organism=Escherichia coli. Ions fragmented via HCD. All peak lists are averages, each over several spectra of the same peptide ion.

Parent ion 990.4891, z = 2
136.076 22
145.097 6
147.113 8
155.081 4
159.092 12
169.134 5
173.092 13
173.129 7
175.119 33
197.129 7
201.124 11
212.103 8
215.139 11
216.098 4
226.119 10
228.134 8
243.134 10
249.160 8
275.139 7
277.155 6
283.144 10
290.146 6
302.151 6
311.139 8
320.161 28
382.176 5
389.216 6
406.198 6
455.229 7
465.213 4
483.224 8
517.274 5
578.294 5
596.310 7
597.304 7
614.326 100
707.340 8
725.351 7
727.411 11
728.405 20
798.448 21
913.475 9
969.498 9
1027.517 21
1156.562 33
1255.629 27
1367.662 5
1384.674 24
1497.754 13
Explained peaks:
175.119 → y(1) +R
290.146 → y(2) +D
389.216 → y(3) +V
517.274 → y(5) +GA
614.326 → y(6) +P
727.411 → y(7) +L
798.448 → y(8) +A
913.475 → y(9) +D
1027.517 → y(10) +N
1156.562 → y(11) +E
1255.629 → y(12) +V
1384.674 → y(13) +E
1497.754 → y(14) +L
173.092 → b(2) +TA
320.161 → b(3) +F
483.224 → b(4) +Y
596.310 → b(5) +L
725.351 → b(6) +E
597.304 → y(6)-NH3
155.081 → b(2)-H2O
302.151 → b(3)-H2O
465.213 → b(4)-H2O
578.294 → b(5)-H2O
707.340 → b(6)-H2O
145.097 → a(2)
455.229 → a(4)
215.139 → LE-CO internal
226.119 → PGA internal
228.134 → GAV internal
243.134 → LE internal
249.160 → YL-CO internal
277.155 → YL internal
283.144 → FY-CO internal
311.139 → FY internal
382.176 → AFY internal
406.198 → YLE internal
136.076 → imm(Y)
Top hit: TAFYLEVENDALPGAVDR [very strong]
Molecular formula: C88H134N22O30
Monoisotopic mass: 1978.9636 Da
Share of listed intensity explained: 84%
Bonds covered: 15 of 17
Protein: Protease 3 (ptrA, P05458)
Protein's organism: Escherichia coli